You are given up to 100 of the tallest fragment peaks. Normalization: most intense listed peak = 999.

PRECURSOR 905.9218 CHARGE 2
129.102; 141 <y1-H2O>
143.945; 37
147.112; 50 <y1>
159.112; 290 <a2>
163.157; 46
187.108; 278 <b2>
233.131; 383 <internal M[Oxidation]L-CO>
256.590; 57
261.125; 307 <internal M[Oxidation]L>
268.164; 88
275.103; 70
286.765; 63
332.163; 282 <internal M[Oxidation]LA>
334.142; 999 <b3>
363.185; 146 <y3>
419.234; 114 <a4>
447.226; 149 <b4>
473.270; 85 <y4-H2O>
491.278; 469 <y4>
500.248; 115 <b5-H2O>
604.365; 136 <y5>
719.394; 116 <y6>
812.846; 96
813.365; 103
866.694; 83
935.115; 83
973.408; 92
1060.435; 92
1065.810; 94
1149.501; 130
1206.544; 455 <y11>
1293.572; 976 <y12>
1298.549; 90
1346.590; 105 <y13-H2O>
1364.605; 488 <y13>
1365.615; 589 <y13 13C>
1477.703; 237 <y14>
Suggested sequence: SVM[Oxidation]LASGGDEEDIKESK (almost certain)
Molecular formula: C73H123N19O32S
Monoisotopic mass: 1809.8302 Da
Error: -0.6 ppm
Share of listed intensity explained: 85%
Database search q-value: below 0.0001
Protein: Mitochondrial proton/calcium exchanger protein (MEDL_37658, A0A8S3T1Q3)
Protein positions: 551-567
Taxon: Mytilus edulis

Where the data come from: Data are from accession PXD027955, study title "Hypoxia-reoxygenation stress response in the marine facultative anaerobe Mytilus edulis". This one is from Mytilus edulis. Sample conditions: material: digestive gland mitochondria; extract: phosphoprotein enrichment; treatment: normoxic control. Proteolysis was carried out with trypsin. Note that the instrument was Q Exactive.